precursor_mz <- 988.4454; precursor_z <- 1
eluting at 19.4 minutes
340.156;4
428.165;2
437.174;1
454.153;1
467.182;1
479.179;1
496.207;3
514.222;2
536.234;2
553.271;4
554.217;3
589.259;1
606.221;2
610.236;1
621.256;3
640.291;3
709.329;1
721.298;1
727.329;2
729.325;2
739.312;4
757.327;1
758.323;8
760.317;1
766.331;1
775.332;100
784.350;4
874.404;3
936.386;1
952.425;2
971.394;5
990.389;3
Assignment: NVPGNASSGW 99%
Modifications: none
Molecular formula: C42H61N13O15
Precursor mass error: -2.9 ppm
Cleavages seen: 7 of 9
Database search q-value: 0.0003
From protein: ELAV-like protein 1 (ELAVL1, Q15717)
Location: 235-244
Neutral mass: 987.438 Da
Ion assignments: 340.16 internal PGNA | 514.22 internal PGNASS | 536.23 b(6)-17 | 553.27 b(6) | 621.26 y(6) | 640.29 b(7) | 709.33 b(8)-18 | 727.33 b(8) | 757.33 y(8)-18 | 758.32 y(8)-17 | 766.33 b(9)-18 | 775.33 y(8) | 784.35 b(9) | 874.40 y(9) | 971.39 precursor-17

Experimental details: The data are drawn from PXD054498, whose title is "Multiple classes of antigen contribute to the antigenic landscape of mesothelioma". Sample species: Homo sapiens. Conditions of this sample: material: pleural effusion cells; clinical group: epithelioid malignant pleural mesothelioma; extract: HLA class I peptides (W6/32 immunoprecipitation). No protease digestion was performed before the peptides were measured. Instrument: Bruker Daltonics timsTOF series.